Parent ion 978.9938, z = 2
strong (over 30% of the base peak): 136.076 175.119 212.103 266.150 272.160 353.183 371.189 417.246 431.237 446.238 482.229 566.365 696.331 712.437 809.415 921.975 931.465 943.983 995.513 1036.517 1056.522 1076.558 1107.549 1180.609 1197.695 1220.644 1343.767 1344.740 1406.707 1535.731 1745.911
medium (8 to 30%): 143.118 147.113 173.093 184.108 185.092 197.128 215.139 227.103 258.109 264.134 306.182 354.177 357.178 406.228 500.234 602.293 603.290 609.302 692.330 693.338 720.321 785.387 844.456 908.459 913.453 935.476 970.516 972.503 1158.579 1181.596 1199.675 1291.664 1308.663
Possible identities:
1. (cam)-GPPIEDAIASSDVLETASK - tentative, 55%
2. none of these - tentative, 45%
Measured neutral mass: 1955.973 Da
Peak annotations: y11 at 1107.549; y17 at 1745.911; int IAS at 272.160; y18^2+ at 921.975; y10 at 1036.517; y12 at 1220.644; y14 at 1406.707; y15 at 1535.731; b2 at 212.103; y9-H2O at 931.465; y13 at 1291.664; y18-NH3^2+ at 913.453; a2 at 184.108; y1 at 147.113; y4 at 406.228; y8-H2O at 844.456

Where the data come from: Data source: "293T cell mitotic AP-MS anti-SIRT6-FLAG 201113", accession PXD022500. The specimen is from Homo sapiens. The sample: strain: HEK293T; material: cells; treatment: paclitaxel (mitotic arrest); time: mitosis; medium: DMEM with 10% fetal bovine serum; extract: anti-FLAG immunoprecipitation, in-gel digest. Proteolysis was carried out with trypsin. Acquisition: HCD on Q Exactive HF.